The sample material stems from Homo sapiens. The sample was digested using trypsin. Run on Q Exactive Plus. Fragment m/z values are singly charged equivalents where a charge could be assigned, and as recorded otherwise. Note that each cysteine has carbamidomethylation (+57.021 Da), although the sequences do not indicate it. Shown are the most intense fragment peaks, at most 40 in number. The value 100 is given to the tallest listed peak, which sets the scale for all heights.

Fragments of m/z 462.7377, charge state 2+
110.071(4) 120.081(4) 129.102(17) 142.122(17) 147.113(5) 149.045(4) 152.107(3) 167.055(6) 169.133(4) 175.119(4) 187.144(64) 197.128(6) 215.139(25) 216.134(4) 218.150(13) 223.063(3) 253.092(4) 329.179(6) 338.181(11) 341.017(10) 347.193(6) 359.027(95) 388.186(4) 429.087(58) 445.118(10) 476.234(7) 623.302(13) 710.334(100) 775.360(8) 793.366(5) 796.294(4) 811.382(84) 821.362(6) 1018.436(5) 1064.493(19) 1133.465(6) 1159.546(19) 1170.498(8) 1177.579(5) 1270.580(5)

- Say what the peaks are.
  120.081 (Imm-F); 129.102 (y1-H2O); 147.113 (y1); 187.144 (a2); 197.128 (b2-H2O); 215.139 (b2); 218.150 (y2); 329.179 (y3-H2O); 347.193 (y3); 476.234 (y4); 623.302 (y5); 710.334 (y6); 793.366 (y7-H2O); 811.382 (y7)

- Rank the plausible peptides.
  ITSFEEAK [0.99]

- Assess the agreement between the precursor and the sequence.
  theoretical_mz=462.7373; error=+0.9 ppm.

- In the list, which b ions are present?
  b2.

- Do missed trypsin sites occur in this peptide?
  None.